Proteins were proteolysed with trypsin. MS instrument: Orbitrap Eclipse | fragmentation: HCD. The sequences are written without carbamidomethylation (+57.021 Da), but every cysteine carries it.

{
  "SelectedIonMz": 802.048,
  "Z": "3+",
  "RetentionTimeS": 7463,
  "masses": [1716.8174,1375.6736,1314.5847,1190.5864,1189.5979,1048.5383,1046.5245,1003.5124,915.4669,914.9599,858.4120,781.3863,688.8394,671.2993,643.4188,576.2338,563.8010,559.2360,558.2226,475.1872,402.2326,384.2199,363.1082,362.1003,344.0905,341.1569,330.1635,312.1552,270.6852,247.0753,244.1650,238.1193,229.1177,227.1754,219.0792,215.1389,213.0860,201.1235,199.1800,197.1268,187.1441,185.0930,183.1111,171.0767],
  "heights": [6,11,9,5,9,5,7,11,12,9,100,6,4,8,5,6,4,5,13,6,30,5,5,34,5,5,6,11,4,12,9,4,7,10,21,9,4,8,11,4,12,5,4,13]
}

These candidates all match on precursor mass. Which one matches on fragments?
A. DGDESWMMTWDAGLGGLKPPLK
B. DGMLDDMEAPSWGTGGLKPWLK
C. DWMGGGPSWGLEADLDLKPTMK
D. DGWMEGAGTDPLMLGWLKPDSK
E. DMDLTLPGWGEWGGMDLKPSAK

Option E.

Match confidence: 99%
Marked peaks:
int(PS) 185.0930
int(LT-CO) 187.1441
int(LT-H2O) 197.1268
y2-NH3 201.1235
int(LT) 215.1389
a2 219.0792
int(DL) 229.1177
b2 247.0753
b3-H2O 344.0905
b3 362.1003
y4-H2O 384.2199
y4 402.2326
b4 475.1872
b5-H2O 558.2226
b5 576.2338
y6 643.4188
b6-H2O 671.2993
y14^2+ 781.3863
y16^2+ 858.4120
y17^2+ 914.9599
y17^2+ iso1 915.4669
y10 1003.5124
y11 1189.5979
y13 1375.6736